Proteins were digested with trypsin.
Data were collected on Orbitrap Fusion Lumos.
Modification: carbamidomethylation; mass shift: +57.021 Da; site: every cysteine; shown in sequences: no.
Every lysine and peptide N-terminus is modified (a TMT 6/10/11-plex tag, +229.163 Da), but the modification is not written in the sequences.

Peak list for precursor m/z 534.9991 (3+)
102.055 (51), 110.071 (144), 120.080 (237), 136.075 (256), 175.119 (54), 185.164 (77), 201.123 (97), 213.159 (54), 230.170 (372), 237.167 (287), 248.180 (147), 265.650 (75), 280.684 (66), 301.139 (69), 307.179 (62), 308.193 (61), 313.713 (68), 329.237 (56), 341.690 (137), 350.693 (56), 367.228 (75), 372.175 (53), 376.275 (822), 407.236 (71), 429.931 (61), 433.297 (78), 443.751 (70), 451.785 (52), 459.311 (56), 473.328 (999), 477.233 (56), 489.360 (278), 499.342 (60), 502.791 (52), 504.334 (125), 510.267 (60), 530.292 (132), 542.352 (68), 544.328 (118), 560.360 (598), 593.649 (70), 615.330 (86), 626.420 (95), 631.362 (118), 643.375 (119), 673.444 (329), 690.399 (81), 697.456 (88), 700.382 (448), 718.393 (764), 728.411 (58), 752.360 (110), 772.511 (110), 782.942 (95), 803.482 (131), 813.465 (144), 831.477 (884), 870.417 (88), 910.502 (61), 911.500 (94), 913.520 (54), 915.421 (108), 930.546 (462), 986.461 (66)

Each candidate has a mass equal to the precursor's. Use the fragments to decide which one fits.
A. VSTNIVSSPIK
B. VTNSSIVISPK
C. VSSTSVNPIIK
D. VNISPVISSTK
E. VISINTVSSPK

B, sequence VTNSSIVISPK. Series b and y, matched ions: 6 for A, 13 for B, 3 for C, 2 for D and 6 for E.

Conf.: 99%
Peaks accounted for: y2 at 473.328 | b6 at 831.477 | y1 at 376.275 | b5 at 718.393 | y3 at 560.360 | b7 at 930.546 | b5-H2O at 700.382 | cleaved tag at 230.170 | y4 at 673.444 | y2++ at 237.167 | b6-H2O at 813.465 | a6 at 803.482 | b3 at 544.328 | b4 at 631.362 | y5 at 772.511 | int. SI at 201.123 | a5 at 690.399 | int. IV-CO at 185.164 | y3-H2O at 542.352 | y3++ at 280.684 | b1 at 329.237 | b7-NH3 at 913.520 | int. IV at 213.159